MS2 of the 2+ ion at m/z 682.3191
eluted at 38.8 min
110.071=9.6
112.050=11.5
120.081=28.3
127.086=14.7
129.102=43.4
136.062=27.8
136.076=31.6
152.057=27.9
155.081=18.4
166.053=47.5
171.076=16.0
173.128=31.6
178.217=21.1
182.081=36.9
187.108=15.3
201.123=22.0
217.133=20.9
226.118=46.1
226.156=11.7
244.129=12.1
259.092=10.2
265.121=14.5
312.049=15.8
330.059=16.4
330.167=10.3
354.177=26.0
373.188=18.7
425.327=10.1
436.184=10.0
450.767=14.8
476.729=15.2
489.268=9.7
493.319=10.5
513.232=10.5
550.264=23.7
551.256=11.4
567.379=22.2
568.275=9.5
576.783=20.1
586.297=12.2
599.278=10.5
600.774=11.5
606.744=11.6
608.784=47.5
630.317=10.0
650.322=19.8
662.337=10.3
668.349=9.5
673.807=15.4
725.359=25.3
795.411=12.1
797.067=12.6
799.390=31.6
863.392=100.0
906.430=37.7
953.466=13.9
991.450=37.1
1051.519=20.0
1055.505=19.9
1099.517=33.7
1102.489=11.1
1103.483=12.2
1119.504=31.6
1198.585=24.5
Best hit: FPQQPRTEDVM[+15.9949]
Reliability: almost certain
Other possibilities: nothing close
Modified residues: oxidation on M11
Formula: C58H90N16O20S
Mass error: -0.1 ppm
Intensity explained: 46%
Cleavages seen: 6 of 10
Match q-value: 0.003
Protein: Erbin (ERBIN, Q96RT1)
Observed mass: 1362.624 Da
Matched peaks:
110.071=9.6 "?"
112.050=11.5 "?"
120.081=28.3 "Imm-F"
127.086=14.7 "?"
129.102=43.4 "?"
136.062=27.8 "?"
136.076=31.6 "?"
152.057=27.9 "?"
155.081=18.4 "?"
166.053=47.5 "y1"
171.076=16.0 "?"
173.128=31.6 "?"
178.217=21.1 "?"
182.081=36.9 "?"
187.108=15.3 "?"
201.123=22.0 "y2-CH4SO"
217.133=20.9 "a2"
226.118=46.1 "?"
226.156=11.7 "?"
244.129=12.1 "?"
259.092=10.2 "?"
265.121=14.5 "y2"
312.049=15.8 "?"
330.059=16.4 "?"
330.167=10.3 "?"
354.177=26.0 "int(PQQ)"
373.188=18.7 "b3"
425.327=10.1 "?"
436.184=10.0 "?"
450.767=14.8 "?"
476.729=15.2 "?"
489.268=9.7 "?"
493.319=10.5 "?"
513.232=10.5 "?"
550.264=23.7 "b9++"
551.256=11.4 "y9-H2O++"
567.379=22.2 "?"
568.275=9.5 "?"
576.783=20.1 "y10-CH4SO++"
586.297=12.2 "?"
599.278=10.5 "int(PRTED)"
600.774=11.5 "?"
606.744=11.6 "?"
608.784=47.5 "y10++"
630.317=10.0 "?"
650.322=19.8 "precursor-CH4SO++"
662.337=10.3 "?"
668.349=9.5 "?"
673.807=15.4 "precursor-NH3++"
725.359=25.3 "?"
795.411=12.1 "?"
797.067=12.6 "?"
799.390=31.6 "y7-CH4SO"
863.392=100.0 "y7"
906.430=37.7 "?"
953.466=13.9 "?"
991.450=37.1 "y8"
1051.519=20.0 "?"
1055.505=19.9 "y9-CH4SO"
1099.517=33.7 "b9"
1102.489=11.1 "y9-NH3"
1103.483=12.2 "y9-NH3 M+1"
1119.504=31.6 "y9"
1198.585=24.5 "b10"

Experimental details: Taxonomy: Homo sapiens. Experimental condition: extract: HLA-I bound peptides (immunoprecipitation). Was there a digestion step? No, the peptides were measured without protease treatment. Acquisition: HCD on Orbitrap Fusion Lumos.